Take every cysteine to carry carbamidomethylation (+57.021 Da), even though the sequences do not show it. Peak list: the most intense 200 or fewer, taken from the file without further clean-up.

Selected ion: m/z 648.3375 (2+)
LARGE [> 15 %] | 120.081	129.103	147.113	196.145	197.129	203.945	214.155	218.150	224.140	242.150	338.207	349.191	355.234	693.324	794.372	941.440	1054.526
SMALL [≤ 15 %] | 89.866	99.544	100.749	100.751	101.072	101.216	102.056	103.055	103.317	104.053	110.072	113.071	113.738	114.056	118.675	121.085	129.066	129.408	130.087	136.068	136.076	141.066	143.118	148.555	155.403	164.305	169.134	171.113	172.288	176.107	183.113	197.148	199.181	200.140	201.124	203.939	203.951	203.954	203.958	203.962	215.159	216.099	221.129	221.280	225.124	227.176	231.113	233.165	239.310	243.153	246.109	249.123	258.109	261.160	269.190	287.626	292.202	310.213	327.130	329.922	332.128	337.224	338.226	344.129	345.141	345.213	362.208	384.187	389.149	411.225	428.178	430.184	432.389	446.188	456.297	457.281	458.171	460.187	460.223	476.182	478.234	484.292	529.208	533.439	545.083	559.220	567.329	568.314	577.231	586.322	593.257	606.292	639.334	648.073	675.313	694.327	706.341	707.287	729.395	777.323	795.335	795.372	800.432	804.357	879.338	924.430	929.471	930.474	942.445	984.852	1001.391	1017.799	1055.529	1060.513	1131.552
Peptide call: QLLFTSGAEMAK
Probability correct: 99%
Modifications: none
Formula: C57H94N14O18S
Theoretical neutral mass: 1294.6591 Da
Error: +1.0 ppm
Intensity explained: 76%
Measured neutral mass: 1294.660 Da
Identified fragments:
* 120.081 = imm. F
* 214.155 = a2
* 794.372 = y8
* 242.150 = b2
* 941.440 = y9
* 224.140 = b2-H2O
* 693.324 = y7
* 1054.526 = y10
* 355.234 = b3
* 338.207 = b3-NH3
* 147.113 = y1
* 218.150 = y2
* 349.191 = y3
* 129.103 = y1-H2O
* 1055.529 = y10 iso1
* 606.292 = y6
* 795.372 = y8 iso1
* 337.224 = b3-H2O
* 942.445 = y9 iso1
* 130.087 = y1-NH3
* 225.124 = b2-NH3
* 104.053 = imm. M
* 233.165 = int. LF-CO
* 478.234 = y4
* 101.072 = a1
* 129.066 = int. GA
* 929.471 = b9-H2O
* 102.056 = imm. E
* 249.123 = int. FT
* 221.129 = int. FT-CO
* 261.160 = int. LF
* 694.327 = y7 iso1
* 1060.513 = b10-H2O
* 215.159 = a2 iso1
* 345.141 = int. SGAE
* 484.292 = b4-H2O
* 930.474 = b9-H2O iso1
* 243.153 = b2 iso1
* 231.113 = int. FT-H2O
* 121.085 = imm. F iso1
* 227.176 = int. LL
* 1131.552 = b11-H2O
* 199.181 = int. LL-CO
* 460.223 = y4-H2O
* 800.432 = b8-H2O
* 200.140 = y2-H2O
* 586.322 = b5-NH3
* 675.313 = y7-H2O
* 362.208 = int. LFT
* 639.334 = precursor-H2O 2+
* 201.124 = y2-NH3
* 729.395 = b7-H2O
* 216.099 = int. SGA
* 246.109 = int. TSG
* 389.149 = int. GAEM
* 338.226 = b3-H2O iso1
* 332.128 = int. AEM
* 258.109 = int. GAE

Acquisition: Protease: trypsin. Instrument = Q Exactive.